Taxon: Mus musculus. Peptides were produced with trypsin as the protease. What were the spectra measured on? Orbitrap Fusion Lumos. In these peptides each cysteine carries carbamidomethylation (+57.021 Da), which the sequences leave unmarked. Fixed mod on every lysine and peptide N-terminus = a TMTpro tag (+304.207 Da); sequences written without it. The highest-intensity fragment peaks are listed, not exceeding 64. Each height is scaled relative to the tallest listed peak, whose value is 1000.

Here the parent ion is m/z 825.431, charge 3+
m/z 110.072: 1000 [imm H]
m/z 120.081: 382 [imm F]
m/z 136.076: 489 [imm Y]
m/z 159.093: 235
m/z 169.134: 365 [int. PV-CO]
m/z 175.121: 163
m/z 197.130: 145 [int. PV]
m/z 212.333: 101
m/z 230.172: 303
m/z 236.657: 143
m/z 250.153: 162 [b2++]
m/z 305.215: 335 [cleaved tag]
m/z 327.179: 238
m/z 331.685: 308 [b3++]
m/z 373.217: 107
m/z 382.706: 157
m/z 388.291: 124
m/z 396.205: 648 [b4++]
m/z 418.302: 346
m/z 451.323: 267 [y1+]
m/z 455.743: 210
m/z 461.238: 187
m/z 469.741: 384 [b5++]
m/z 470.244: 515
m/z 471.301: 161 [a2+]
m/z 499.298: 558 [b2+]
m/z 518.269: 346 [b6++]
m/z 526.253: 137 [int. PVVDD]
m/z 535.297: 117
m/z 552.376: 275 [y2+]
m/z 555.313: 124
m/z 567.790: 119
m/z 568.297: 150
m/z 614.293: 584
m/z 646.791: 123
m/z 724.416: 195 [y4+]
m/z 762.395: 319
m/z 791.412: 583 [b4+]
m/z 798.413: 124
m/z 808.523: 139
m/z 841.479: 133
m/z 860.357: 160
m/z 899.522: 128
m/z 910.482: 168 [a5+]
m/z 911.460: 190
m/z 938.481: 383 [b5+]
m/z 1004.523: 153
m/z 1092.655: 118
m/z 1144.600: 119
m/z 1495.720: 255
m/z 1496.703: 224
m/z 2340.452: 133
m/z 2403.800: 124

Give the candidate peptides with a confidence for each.
1) GHYEFPVVDDLSSGDTK [99%]

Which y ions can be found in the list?
y1, y2 and y4.

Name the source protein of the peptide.
UPF0606 protein KIAA1549 (Kiaa1549, Q68FD9), residues 1532 to 1548; it is shared, with other genes numbering 1.

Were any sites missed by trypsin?
No, none.

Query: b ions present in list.
b2, b3, b4, b5 and b6.